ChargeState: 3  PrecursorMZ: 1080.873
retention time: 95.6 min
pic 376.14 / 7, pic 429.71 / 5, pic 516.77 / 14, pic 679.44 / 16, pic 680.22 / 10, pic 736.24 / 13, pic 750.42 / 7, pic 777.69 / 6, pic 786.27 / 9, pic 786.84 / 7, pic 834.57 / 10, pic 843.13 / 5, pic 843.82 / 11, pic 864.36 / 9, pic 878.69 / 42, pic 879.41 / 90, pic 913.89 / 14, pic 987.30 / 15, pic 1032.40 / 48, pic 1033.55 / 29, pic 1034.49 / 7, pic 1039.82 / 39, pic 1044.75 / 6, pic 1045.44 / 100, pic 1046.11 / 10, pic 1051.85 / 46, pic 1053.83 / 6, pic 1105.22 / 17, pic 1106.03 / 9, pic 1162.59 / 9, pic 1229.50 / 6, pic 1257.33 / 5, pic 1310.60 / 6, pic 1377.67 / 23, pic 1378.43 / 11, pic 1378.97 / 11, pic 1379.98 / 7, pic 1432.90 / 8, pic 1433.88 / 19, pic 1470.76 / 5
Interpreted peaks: none
Call: unknown

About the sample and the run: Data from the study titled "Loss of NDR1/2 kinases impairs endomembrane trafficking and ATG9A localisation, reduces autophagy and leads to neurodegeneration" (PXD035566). In terms of species, the sample is from Mus musculus. Sample details: strain: C57BL/6J background; material: hippocampus; time: postnatal day 20; extract: total proteome (phospho-enrichment flow-through), high-pH reversed-phase fraction; tmt mix: 5 control and 5 Ndr1/2 double knockout hippocampi; fraction: high-pH fraction 4. Proteolytic enzyme: trypsin. The peptide ions were fragmented by CID; the mass spectrometer was Orbitrap Eclipse. Fragment tolerance: 0.5 m/z.